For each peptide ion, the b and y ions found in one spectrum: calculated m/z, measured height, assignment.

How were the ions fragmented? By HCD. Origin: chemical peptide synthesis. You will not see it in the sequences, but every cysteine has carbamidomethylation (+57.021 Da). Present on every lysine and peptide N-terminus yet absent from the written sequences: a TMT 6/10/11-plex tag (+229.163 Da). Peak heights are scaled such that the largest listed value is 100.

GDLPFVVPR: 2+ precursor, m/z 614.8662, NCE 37
175.119 43 y1
272.172 43 y2
287.192 6 b1
371.240 7 y3
402.219 84 b2
470.309 6 y4
515.303 58 b3
612.355 9 b4
617.377 6 y5
714.430 37 y6
759.424 100 b5
827.514 86 y7
858.492 91 b6
942.541 7 y8
957.561 34 b7

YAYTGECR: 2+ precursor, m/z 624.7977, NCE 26
175.119 11 y1
335.150 93 y2
393.234 16 b1
464.271 12 b2
627.334 8 b3
728.382 9 b4
785.325 3 y6
856.362 20 y7
914.446 100 b6
1074.476 11 b7

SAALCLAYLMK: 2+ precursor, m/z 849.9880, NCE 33
317.202 36 b1
376.276 100 y1
388.239 44 b2
459.276 73 b3
507.316 63 y2
572.361 68 b4
620.400 51 y3
732.391 60 b5
783.464 62 y4
845.475 50 b6
854.501 62 y5
916.512 73 b7
967.585 27 y6
1079.576 36 b8
1127.615 39 y7
1192.660 27 b9
1240.699 20 y8
1311.737 15 y9
1323.700 16 b10
1382.774 9 y10

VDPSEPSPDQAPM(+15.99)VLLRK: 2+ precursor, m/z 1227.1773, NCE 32
329.239 13 b1
376.276 5 y1
444.266 100 b2
532.377 2 y2
628.350 5 b4
645.461 2 y3
650.902 1 y9^2
757.393 28 b5
758.545 2 y4
848.984 3 y13^2
854.446 1 b6
857.613 2 y5
913.506 2 y14^2
941.478 4 b7
1005.548 9 y16^2
1101.702 2 y7
1153.557 15 b9
1281.616 2 b10
1300.797 7 y9
1352.653 4 b11
1696.962 3 y13

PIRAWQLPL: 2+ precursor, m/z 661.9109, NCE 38
132.102 2 y1
229.155 100 y2
334.226 2 b4^2
342.239 6 y3
427.266 8 b5^2
440.307 3 b2
491.295 83 b6^2
547.837 37 b7^2
596.364 11 b8^2
667.445 1 b4
853.525 7 b5
883.515 1 y7
981.583 23 b6
1094.667 21 b7

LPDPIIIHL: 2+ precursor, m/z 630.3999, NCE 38
269.161 100 y2
343.254 44 b1
382.245 13 y3
440.307 2 b2
495.329 3 y4
555.334 97 b3
564.853 2 b8^2
652.387 22 b4
705.466 5 y6
765.471 62 b5
878.555 46 b6
917.545 2 y8
991.639 19 b7

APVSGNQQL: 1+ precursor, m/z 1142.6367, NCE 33
260.160 5 y2
301.207 100 b1
398.260 20 b2
497.328 60 b3
584.361 36 b4
641.382 21 b5
646.315 6 y6
755.425 37 b6
842.437 60 y8
883.484 39 b7
1011.542 33 b8

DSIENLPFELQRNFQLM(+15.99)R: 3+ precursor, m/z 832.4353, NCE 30
175.119 33 y1
345.197 33 b1
674.356 33 b4
788.399 100 b5
901.483 100 b6
1031.034 33 b15^2

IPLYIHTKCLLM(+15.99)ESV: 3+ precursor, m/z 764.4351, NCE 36
118.086 9 y1
205.118 17 y2
343.254 100 b1
440.307 4 b2
481.196 7 y4
483.802 28 b6^2
534.326 20 b7^2
553.391 45 b3
712.955 20 b8^2
716.454 95 b4
731.883 3 y10^2
792.970 11 b9^2
829.539 75 b5
849.513 26 b10^2
906.055 19 b11^2
979.572 5 b12^2
1224.653 7 y8
1325.701 8 y9